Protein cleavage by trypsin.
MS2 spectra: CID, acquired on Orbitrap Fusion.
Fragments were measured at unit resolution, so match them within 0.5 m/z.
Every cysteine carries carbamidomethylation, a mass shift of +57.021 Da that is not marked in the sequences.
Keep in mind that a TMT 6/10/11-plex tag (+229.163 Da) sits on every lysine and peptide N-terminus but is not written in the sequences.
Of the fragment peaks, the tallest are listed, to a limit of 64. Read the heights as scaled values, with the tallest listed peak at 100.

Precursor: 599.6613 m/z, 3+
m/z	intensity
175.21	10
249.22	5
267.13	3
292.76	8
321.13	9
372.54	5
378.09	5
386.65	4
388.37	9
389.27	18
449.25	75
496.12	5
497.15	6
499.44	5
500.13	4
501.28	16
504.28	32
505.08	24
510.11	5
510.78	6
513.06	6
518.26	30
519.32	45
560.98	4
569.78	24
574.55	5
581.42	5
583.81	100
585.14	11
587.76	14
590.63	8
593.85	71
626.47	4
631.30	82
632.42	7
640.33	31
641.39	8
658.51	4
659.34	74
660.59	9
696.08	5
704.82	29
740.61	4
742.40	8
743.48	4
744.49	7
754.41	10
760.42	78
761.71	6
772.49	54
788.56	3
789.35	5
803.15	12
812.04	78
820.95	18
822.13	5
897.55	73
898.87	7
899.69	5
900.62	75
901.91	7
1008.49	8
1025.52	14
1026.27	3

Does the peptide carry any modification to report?
None.

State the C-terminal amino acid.
It is arginine (R).

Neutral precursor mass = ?
The value is 1795.962 Da, the product of (m/z − 1.00728) and 3.

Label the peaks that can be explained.
y1+ at 175.21; b2+ at 388.37; y3+ at 389.27; y7++ at 449.25; b3+ or y4-NH3+ at 501.28; y4+ at 518.26; b8++ at 519.32; y9++ at 569.78; b9++ at 583.81; precursor-H2O+++ at 593.85; y5+ at 631.30; y5+ 13C at 632.42; b10++ at 640.33; b5+ at 659.34; b11++ at 704.82; y6-H2O+ at 742.40; y6-H2O+ 13C at 743.48; a6+ at 744.49; b12++ or b6-H2O+ at 754.41; y6+ at 760.42; b6+ at 772.49; b13-H2O++ at 803.15; b13++ at 812.04; y7+ at 897.55; b7+ at 900.62; y8-NH3+ at 1008.49; y8+ at 1025.52

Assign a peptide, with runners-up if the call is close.
1. SALTGIQHELEVDR: very strong